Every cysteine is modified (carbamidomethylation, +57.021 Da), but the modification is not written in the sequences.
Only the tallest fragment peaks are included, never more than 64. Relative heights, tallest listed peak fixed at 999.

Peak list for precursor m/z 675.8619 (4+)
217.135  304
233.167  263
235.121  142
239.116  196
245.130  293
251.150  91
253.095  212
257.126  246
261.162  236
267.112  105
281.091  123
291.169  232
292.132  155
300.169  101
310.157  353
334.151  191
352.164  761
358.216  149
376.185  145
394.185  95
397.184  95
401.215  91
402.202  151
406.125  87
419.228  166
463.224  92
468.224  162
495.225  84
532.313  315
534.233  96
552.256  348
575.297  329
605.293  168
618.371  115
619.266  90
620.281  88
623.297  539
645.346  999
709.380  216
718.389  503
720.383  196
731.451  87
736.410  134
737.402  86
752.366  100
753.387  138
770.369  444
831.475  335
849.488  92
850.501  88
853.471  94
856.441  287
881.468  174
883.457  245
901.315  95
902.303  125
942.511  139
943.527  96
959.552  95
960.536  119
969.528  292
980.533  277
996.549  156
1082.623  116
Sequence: VDHPFLFLILHEDKILFAGTHTH (90%)
Modifications: none
Formula: C129H190N32O32
Calculated monoisotopic mass: 2699.4224 Da
Precursor error: -1.4 ppm
Intensity explained: 39%
Backbone bonds with an ion: 12 of 22
Protein match: Chymotrypsin inhibitor CI-8A (Q967V9)
Location: 373-395
Explained peaks:
  257.126 y2
  394.185 y3
  552.256 y5
  623.297 y6
  770.369 y7
  883.457 y8
  753.387 y13++
  996.549 y17++
  352.164 b3
  709.380 b6
  856.441 b7
  969.528 b8
  1082.623 b9
  239.116 y2-H2O
  605.293 y6-H2O
  752.366 y7-H2O
  334.151 b3-H2O
  358.216 int(PFL)
  397.184 int(GTHT)
  495.225 int(LHED)
  618.371 int(PFLFL)
  731.451 int(PFLFLI)
Likely interfering peptide: MNCMEYAYQLWLQGSK/3 at m/z 674.64, with y3 291.169, b3 406.125, y4 419.228, y5 532.313, y7 831.475

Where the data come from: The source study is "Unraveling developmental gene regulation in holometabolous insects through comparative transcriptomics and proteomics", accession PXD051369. The sample originates from Bombyx mori. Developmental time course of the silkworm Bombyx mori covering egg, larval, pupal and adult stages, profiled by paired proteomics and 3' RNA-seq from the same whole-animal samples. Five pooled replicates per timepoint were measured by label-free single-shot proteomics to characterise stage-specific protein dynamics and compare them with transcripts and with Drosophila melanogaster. Sample conditions: material: whole animal; time: egg, freshly laid (white); stage: egg. For digestion, trypsin was used. For these measurements the instrument was Orbitrap Exploris 480 and fragmentation was done by HCD.